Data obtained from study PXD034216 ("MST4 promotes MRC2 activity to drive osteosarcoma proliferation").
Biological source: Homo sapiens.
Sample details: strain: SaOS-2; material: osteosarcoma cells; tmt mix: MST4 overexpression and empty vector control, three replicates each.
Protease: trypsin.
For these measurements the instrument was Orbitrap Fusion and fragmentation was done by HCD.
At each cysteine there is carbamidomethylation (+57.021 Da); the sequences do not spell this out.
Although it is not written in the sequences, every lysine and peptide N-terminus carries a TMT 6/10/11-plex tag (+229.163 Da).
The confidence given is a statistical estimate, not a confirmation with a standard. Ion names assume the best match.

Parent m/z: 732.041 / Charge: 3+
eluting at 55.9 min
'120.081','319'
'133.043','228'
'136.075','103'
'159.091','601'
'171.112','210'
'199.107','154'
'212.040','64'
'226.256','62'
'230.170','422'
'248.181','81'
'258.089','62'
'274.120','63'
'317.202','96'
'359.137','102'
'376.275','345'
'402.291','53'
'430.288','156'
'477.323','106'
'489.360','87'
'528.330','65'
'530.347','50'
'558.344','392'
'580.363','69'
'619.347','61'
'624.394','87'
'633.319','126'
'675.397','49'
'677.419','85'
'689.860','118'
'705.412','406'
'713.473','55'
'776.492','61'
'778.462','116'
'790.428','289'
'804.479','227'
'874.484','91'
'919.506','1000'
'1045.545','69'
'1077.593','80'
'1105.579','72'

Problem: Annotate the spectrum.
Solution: {"imm F": 120.081, "imm C(cam)": 133.043, "imm Y": 136.075, "intact tag": 230.170, "y1": 376.275, "y2": 477.323, "b3": 528.330, "y3": 624.394, "b4": 675.397, "b5": 790.428, "y5": 874.484}

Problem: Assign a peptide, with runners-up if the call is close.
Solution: ALNFDPCCISYFTK
Conf.: confident, 99%
Other candidates: none found

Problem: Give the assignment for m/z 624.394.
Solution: Ion: y3. m/z: 624.394. Corresponds to the last 3 residues (FTK), charge 1+.

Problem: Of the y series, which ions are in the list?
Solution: y1, y2, y3 and y5.

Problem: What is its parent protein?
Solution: Intraflagellar transport protein 122 homolog (IFT122, Q9HBG6), residues 278 to 291.

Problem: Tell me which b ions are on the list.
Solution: b3, b4 and b5.